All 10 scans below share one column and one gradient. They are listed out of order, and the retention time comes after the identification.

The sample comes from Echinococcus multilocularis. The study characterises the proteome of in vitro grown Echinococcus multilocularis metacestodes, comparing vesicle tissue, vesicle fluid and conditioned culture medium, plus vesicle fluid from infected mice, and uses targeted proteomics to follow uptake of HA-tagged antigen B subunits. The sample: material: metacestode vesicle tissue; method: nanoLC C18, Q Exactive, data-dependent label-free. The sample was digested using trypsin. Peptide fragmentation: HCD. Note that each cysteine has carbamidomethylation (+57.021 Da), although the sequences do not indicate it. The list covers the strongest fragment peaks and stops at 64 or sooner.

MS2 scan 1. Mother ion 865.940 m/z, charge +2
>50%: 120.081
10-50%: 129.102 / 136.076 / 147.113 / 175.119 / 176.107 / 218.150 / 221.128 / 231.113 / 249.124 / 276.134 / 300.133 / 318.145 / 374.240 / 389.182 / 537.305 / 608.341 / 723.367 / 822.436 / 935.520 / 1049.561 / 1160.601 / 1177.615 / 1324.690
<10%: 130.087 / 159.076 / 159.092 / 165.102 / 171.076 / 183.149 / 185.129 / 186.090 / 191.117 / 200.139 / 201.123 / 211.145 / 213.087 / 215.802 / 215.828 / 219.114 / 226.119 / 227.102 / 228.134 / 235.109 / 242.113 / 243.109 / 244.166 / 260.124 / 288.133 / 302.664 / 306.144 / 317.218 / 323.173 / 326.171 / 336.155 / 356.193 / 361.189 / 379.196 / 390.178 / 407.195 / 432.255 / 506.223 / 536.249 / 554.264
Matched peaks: 120.081 (imm(F)) | 822.436 (y8) | 318.145 (b3-H2O) | 136.076 (imm(Y)) | 608.341 (y6) | 1049.561 (y10) | 723.367 (y7) | 374.240 (y4) | 218.150 (y2) | 231.113 (b2-H2O) | 221.128 (a2) | 129.102 (y1-H2O) | 389.182 (b4-H2O) | 276.134 (int(FQ)) | 147.113 (y1) | 537.305 (y5) | 249.124 (b2) | 935.520 (y9) | 1324.690 (y12) | 1177.615 (y11) | 1160.601 (y11-NH3) | 242.113 (int(TSA-H2O)) | 390.178 (int(FQN)) | 200.139 (y2-H2O) | 130.087 (y1-NH3) | 407.195 (b4) | 201.123 (y2-NH3) | 317.218 (y3) | 379.196 (a4) | 191.117 (int(AF-CO)) | 228.134 (int(NI)) | 159.076 (int(SA)) | 219.114 (int(AF)) | 243.109 (int(QN)) | 554.264 (b5) | 336.155 (b3) | 306.144 (int(SAF)) | 356.193 (int(QNI)) | 288.133 (int(SAF-H2O)) | 260.124 (int(TSA)) | 536.249 (b5-H2O) | 235.109 (int(AY))
Rank 1: FTSAFQNIVDAYGVAK (secure, 99%)
tR = 41.0 min

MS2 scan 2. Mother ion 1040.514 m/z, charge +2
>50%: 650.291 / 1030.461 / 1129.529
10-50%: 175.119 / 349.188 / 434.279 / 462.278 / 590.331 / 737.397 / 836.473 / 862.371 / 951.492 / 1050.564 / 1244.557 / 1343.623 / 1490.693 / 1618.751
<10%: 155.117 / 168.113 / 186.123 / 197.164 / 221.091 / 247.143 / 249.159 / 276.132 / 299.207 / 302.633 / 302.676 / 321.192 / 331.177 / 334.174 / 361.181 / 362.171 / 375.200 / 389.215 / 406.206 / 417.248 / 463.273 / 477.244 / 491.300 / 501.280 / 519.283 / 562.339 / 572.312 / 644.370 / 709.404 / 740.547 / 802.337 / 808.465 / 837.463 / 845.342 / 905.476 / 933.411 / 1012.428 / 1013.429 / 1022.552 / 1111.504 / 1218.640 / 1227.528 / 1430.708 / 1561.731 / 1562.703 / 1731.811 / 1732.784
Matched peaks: 1030.461 (y10) | 1129.529 (y11) | 650.291 (y6) | 1244.557 (y12) | 1618.751 (y16) | 951.492 (b9) | 1490.693 (y14) | 1343.623 (y13) | 590.331 (b6) | 862.371 (y8) | 1050.564 (b10) | 737.397 (b7) | 836.473 (b8) | 175.119 (y1) | 349.188 (b3) | 709.404 (a7) | 331.177 (b3-H2O) | 933.411 (y9) | 334.174 (int(GYI)) | 1561.731 (y15) | 247.143 (int(FV)) | 1013.429 (y10-NH3) | 186.123 (b2) | 808.465 (a8) | 845.342 (y8-NH3) | 1218.640 (b12) | 375.200 (int(GAFV)) | 361.181 (y3) | 572.312 (b6-H2O) | 1227.528 (y12-NH3) | 321.192 (a3) | 501.280 (b5-H2O) | 221.091 (int(GY)) | 389.215 (int(IGAF)) | 168.113 (b2-H2O) | 276.132 (int(GAF)) | 362.171 (int(FVD))
Rank 1: KGYIGAFVDVPAPDMGTGER (secure, 99%)
tR = 35.2 min

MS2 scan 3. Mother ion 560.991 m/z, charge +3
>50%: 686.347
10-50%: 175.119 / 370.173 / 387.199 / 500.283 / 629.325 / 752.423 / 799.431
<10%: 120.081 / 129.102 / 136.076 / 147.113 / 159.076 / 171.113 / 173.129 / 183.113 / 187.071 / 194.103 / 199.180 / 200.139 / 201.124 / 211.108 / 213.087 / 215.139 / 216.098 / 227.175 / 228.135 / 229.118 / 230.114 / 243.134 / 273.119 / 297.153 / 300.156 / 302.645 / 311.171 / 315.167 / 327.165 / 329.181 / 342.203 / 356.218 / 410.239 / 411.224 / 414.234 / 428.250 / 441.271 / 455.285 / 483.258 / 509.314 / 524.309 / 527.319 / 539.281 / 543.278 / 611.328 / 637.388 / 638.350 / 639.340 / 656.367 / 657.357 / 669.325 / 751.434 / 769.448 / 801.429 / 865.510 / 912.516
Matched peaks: 686.347 (y6) | 175.119 (y1) | 799.431 (y7) | 387.199 (y3) | 500.283 (y4) | 370.173 (y3-NH3) | 629.325 (y5) | 752.423 (b7-NH3) | 638.350 (b6-H2O) | 656.367 (b6) | 311.171 (b3-H2O) | 751.434 (b7-H2O) | 342.203 (int(VEL)) | 228.135 (b2) | 329.181 (b3) | 639.340 (b6-NH3) | 300.156 (int(LGE)) | 229.118 (int(VE)) | 187.071 (int(GE)) | 183.113 (int(TV-H2O)) | 199.180 (int(LL-CO)) | 912.516 (y8) | 410.239 (b4-H2O) | 769.448 (b7) | 171.113 (int(LG)) | 243.134 (int(EL)) | 227.175 (int(LL)) | 201.124 (int(TV)) | 194.103 (y3^2) | 216.098 (int(NT)) | 865.510 (b8-NH3) | 315.167 (y5^2) | 411.224 (b4-NH3) | 211.108 (b2-NH3) | 273.119 (y2-NH3) | 213.087 (int(PD)) | 428.250 (b4) | 173.129 (int(TV-CO)) | 215.139 (int(EL-CO)) | 356.218 (int(ELL)) | 441.271 (int(VVEL)) | 159.076 (int(GE-CO)) | 527.319 (b5) | 200.139 (a2) | 414.234 (int(NTVV)) | 509.314 (b5-H2O) | 483.258 (y4-NH3) | 455.285 (int(VELL)) | 669.325 (y6-NH3)
Rank 1: LNTVVELLLGELPDR (secure, 99%)
tR = 50.3 min

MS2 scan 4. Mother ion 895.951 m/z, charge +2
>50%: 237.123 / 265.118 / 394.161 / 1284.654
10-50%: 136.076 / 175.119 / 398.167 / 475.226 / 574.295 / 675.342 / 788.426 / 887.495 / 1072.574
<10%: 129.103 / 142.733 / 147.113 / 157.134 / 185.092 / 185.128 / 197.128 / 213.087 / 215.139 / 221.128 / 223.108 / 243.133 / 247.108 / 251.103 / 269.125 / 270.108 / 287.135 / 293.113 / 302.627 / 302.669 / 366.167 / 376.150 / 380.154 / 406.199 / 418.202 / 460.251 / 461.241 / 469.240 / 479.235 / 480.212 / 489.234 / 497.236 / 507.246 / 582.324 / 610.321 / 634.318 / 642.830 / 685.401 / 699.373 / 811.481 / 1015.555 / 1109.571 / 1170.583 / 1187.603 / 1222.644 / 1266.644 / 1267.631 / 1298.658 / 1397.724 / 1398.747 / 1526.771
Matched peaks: 237.123 (a2) | 1284.654 (y12) | 265.118 (b2) | 394.161 (b3) | 675.342 (y6) | 1072.574 (y10) | 788.426 (y7) | 475.226 (y4) | 887.495 (y8) | 398.167 (int(PDGQ)) | 136.076 (imm(Y)) | 175.119 (y1) | 574.295 (y5) | 642.830 (y12^2) | 497.236 (int(PDGQV)) | 293.113 (int(YE)) | 1187.603 (y11) | 215.139 (int(IT)) | 213.087 (int(PD)) | 610.321 (int(PDGQVI)) | 287.135 (y2-NH3) | 376.150 (b3-H2O) | 270.108 (int(PDG)) | 1267.631 (y12-NH3) | 197.128 (int(IT-H2O)) | 1015.555 (y9) | 243.133 (int(EL)) | 507.246 (b4) | 406.199 (int(YEL)) | 1266.644 (y12-H2O) | 185.092 (int(PD-CO)) | 1526.771 (y14) | 247.108 (b2-H2O) | 634.318 (y12-NH3^2) | 699.373 (y13^2) | 418.202 (y3) | 489.234 (b4-H2O) | 366.167 (a3) | 1170.583 (y11-NH3) | 1298.658 (b12-H2O)
Rank 1: TYELPDGQVITVGNER (secure, 99%)
tR = 34.4 min

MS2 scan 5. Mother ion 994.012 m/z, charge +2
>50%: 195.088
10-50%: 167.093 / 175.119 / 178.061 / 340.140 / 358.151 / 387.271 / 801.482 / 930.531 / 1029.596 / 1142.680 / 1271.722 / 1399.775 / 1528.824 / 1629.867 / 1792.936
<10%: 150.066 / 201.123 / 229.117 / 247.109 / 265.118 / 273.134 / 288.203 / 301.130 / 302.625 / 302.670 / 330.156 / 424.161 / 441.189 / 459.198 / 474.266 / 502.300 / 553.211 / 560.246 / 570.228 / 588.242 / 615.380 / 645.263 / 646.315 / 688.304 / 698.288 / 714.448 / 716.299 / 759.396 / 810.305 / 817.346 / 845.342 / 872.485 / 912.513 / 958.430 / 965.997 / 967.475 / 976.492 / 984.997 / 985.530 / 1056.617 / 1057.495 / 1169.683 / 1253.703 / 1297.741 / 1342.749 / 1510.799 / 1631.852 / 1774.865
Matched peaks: 195.088 (b2) | 358.151 (b3) | 1399.775 (y13) | 387.271 (y3) | 1629.867 (y15) | 167.093 (a2) | 1029.596 (y9) | 1142.680 (y10) | 930.531 (y8) | 1271.722 (y11) | 801.482 (y7) | 175.119 (y1) | 1528.824 (y14) | 1792.936 (y16) | 340.140 (b3-H2O) | 459.198 (b4) | 845.342 (b8) | 1342.749 (y12) | 570.228 (b5-H2O) | 588.242 (b5) | 716.299 (b7) | 441.189 (b4-H2O) | 958.430 (b9) | 502.300 (y4) | 645.263 (b6) | 615.380 (y5) | 301.130 (int(HY)) | 288.203 (y2) | 698.288 (b7-H2O) | 714.448 (y6) | 688.304 (a7) | 247.109 (int(YT-H2O)) | 1057.495 (b10) | 273.134 (int(HY-CO)) | 984.997 (parent-H2O^2) | 265.118 (int(YT)) | 912.513 (y8-H2O) | 560.246 (a5) | 229.117 (int(VE)) | 1510.799 (y14-H2O) | 817.346 (a8) | 201.123 (int(VE-CO)) | 330.156 (a3) | 1253.703 (y11-H2O)
Rank 1: GHYTEGAELVESVLDVIR (secure, 99%)
tR = 48.2 min

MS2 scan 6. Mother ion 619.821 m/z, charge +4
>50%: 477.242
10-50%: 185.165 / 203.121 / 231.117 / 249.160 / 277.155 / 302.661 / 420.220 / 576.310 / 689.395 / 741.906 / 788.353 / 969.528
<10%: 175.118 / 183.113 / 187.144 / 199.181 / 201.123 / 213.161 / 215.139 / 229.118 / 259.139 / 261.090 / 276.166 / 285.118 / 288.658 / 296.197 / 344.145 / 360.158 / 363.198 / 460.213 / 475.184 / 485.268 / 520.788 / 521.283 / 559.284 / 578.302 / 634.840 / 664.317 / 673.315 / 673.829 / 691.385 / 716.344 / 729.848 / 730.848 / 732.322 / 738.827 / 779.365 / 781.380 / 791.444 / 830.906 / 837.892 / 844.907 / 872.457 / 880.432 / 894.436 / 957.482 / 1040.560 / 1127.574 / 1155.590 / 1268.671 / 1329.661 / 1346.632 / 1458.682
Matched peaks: 477.242 (y5) | 576.310 (y6) | 203.121 (a2) | 689.395 (y7) | 420.220 (y4) | 788.353 (b14^2) | 231.117 (b2) | 185.165 (int(IV-CO)) | 844.907 (b15^2) | 201.123 (int(DI-CO)) | 730.848 (b13^2) | 175.118 (y1) | 213.161 (int(IV)) | 344.145 (int(DID)) | 229.118 (int(DI)) | 894.436 (b16^2) | 288.658 (y6^2) | 475.184 (b4) | 259.139 (y2-NH3) | 779.365 (b14-H2O^2) | 460.213 (y5-NH3) | 360.158 (b3) | 559.284 (b10^2) | 363.198 (y3) | 261.090 (int(ME)) | 276.166 (y2) | 732.322 (b7)
Rank 1: VMEDSGLKKEDIDDIVLVGGSTR (secure, 99%)
Looks chimeric with: YLVTIIDAPGHRDFIK, 3+, precursor 620.01. Ions: 277.155 (b2) | 969.528 (y8) | 1040.560 (y9) | 1155.590 (y10) | 1268.671 (y11)
tR = 33.1 min

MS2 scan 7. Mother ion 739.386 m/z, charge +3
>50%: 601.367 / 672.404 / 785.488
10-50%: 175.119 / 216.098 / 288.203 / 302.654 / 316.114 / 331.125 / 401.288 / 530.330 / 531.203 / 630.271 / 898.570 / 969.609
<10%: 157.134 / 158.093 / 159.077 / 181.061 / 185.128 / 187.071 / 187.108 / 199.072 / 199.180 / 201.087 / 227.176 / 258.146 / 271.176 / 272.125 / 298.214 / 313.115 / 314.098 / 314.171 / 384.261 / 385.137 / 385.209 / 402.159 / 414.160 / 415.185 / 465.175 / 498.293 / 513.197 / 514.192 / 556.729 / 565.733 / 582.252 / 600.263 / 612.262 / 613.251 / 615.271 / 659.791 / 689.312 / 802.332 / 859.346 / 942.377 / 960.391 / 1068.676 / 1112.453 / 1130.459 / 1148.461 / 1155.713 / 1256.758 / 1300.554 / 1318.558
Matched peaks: 672.404 (y6) | 601.367 (y5) | 785.488 (y7) | 969.609 (y9) | 898.570 (y8) | 216.098 (b2) | 175.119 (y1) | 530.330 (y4) | 331.125 (b3) | 401.288 (y3) | 531.203 (b5) | 630.271 (b6) | 288.203 (y2) | 316.114 (int(DAE)) | 402.159 (b4) | 1130.459 (b12-H2O) | 1068.676 (y10) | 513.197 (b5-H2O) | 1155.713 (y11) | 185.128 (int(AL)) | 271.176 (y2-NH3) | 199.180 (int(LL-CO)) | 157.134 (int(AL-CO)) | 201.087 (int(AE)) | 314.098 (b3-NH3) | 415.185 (int(DAEV)) | 187.071 (int(DA)) | 272.125 (int(VGD)) | 199.072 (b2-NH3) | 1300.554 (b14-H2O) | 612.262 (b6-H2O) | 227.176 (int(LL)) | 385.209 (int(LAAE)) | 1148.461 (b12) | 385.137 (b4-NH3) | 314.171 (int(AEL)) | 187.108 (int(SV)) | 384.261 (y3-NH3) | 859.346 (b9) | 158.093 (y1-NH3) | 313.115 (b3-H2O) | 960.391 (b10) | 258.146 (int(SVA)) | 298.214 (int(ALL)) | 613.251 (b6-NH3) | 159.077 (int(GT)) | 942.377 (b10-H2O) | 1256.758 (y12)
Rank 1: SQDAEVGDGTTSVALLAAELLR (secure, 99%)
tR = 49.9 min

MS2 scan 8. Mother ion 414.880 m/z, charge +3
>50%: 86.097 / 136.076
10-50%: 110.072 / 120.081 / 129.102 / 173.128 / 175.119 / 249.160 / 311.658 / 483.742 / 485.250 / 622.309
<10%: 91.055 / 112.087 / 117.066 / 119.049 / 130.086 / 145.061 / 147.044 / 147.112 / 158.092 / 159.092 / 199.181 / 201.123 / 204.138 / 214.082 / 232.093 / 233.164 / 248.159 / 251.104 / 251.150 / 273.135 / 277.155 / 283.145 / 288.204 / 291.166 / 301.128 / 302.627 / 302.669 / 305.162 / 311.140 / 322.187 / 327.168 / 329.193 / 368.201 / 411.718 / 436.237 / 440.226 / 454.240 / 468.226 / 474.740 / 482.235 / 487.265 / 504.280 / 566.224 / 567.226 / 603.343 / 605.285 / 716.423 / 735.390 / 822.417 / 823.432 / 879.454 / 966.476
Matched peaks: 136.076 (imm(Y)) | 86.097 (imm(L/I)) | 249.160 (a2) | 485.250 (y3) | 622.309 (y4) | 110.072 (imm(H)) | 311.658 (y4^2) | 175.119 (y1) | 120.081 (imm(F)) | 173.128 (int(IS-CO)) | 483.742 (y8^2) | 232.093 (int(SGS)) | 322.187 (y2) | 145.061 (int(SG)) | 735.390 (y5) | 440.226 (y7^2) | 966.476 (y8) | 201.123 (int(IS)) | 879.454 (y7) | 214.082 (int(SGS-H2O)) | 117.066 (int(SG-CO)) | 301.128 (int(HY)) | 368.201 (y5^2) | 822.417 (y6) | 283.145 (int(YF-CO)) | 251.150 (int(LH)) | 158.092 (y1-NH3) | 474.740 (y8-H2O^2) | 311.140 (int(YF)) | 605.285 (y4-NH3) | 273.135 (int(HY-CO)) | 411.718 (y6^2) | 277.155 (b2) | 112.087 (imm(R-NH3)) | 468.226 (y3-NH3) | 305.162 (y2-NH3)
Rank 1: YISGSLHYFR (secure, 99%)
tR = 26.3 min

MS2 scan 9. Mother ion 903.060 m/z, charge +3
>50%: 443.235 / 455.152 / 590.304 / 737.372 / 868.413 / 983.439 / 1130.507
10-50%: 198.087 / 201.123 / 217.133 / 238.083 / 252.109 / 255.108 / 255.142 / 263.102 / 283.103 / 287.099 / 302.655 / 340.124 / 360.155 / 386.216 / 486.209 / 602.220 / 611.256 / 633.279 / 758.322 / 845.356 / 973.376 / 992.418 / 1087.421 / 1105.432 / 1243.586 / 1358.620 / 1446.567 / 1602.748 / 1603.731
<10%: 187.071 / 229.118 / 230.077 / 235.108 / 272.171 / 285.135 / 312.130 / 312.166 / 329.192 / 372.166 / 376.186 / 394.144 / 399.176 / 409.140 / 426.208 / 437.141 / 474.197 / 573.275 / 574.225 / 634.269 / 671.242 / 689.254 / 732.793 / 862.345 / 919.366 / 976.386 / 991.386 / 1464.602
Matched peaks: 983.439 (y9) | 868.413 (y8) | 590.304 (y6) | 1130.507 (y10) | 737.372 (y7) | 443.235 (y5) | 455.152 (b6-H2O) | 1087.421 (b11-H2O) | 360.155 (int(PFD)) | 340.124 (b5-H2O) | 252.109 (int(HN)) | 1358.620 (y12) | 1243.586 (y11) | 283.103 (b4-H2O) | 486.209 (int(SFHN)) | 1446.567 (b14-H2O) | 1602.748 (y14) | 287.099 (int(GGGD)) | 201.123 (int(DI-CO)) | 1105.432 (b11) | 263.102 (int(DF)) | 255.142 (y2-NH3) | 386.216 (y4) | 602.220 (b7-H2O) | 973.376 (b10-H2O) | 732.793 (b14^2) | 399.176 (int(FHN)) | 329.192 (y3) | 230.077 (int(GGD)) | 312.166 (y3-NH3) | 474.197 (int(NPFD)) | 235.108 (int(FS)) | 426.208 (y5-NH3) | 229.118 (int(DI)) | 372.166 (int(SFH)) | 394.144 (int(FDM)) | 376.186 (int(FDI)) | 285.135 (int(FH)) | 272.171 (y2) | 689.254 (b8-H2O) | 187.071 (b2) | 573.275 (y6-NH3) | 991.386 (b10)
Rank 1: EGGGGDFSFHNPFDIFDMFFGGGPR (secure, 99%)
tR = 52.1 min

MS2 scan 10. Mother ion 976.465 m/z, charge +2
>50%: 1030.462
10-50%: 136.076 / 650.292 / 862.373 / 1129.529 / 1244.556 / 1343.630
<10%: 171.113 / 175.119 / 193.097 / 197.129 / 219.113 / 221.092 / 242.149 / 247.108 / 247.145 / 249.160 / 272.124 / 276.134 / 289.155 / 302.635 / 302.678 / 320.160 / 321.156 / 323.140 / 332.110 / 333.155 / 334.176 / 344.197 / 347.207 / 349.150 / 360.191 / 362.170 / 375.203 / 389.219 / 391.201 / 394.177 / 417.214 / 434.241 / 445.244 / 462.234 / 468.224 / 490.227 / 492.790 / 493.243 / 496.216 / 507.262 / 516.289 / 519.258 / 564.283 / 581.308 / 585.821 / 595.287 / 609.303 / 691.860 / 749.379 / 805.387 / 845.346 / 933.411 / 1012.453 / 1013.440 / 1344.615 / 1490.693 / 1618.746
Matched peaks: 1030.462 (y10) | 650.292 (y6) | 1129.529 (y11) | 1244.556 (y12) | 862.373 (y8) | 1343.630 (y13) | 136.076 (imm(Y)) | 462.234 (b5) | 434.241 (a5) | 193.097 (a2) | 221.092 (b2) | 175.119 (y1) | 276.134 (int(GAF)) | 362.170 (int(FVD)) | 1490.693 (b15) | 581.308 (a6) | 391.201 (b4) | 1013.440 (y10-NH3) | 609.303 (b6) | 242.149 (int(IGA)) | 933.411 (y9) | 219.113 (int(AF)) | 334.176 (b3) | 375.203 (int(GAFV)) | 247.145 (int(FV)) | 1012.453 (y10-H2O) | 171.113 (int(IG)) | 805.387 (b8-H2O) | 389.219 (int(IGAF)) | 1618.746 (y16) | 197.129 (int(VP)) | 845.346 (y8-NH3)
Rank 1: GYIGAFVDVPAPDMGTGER (secure, 99%)
tR = 39.0 min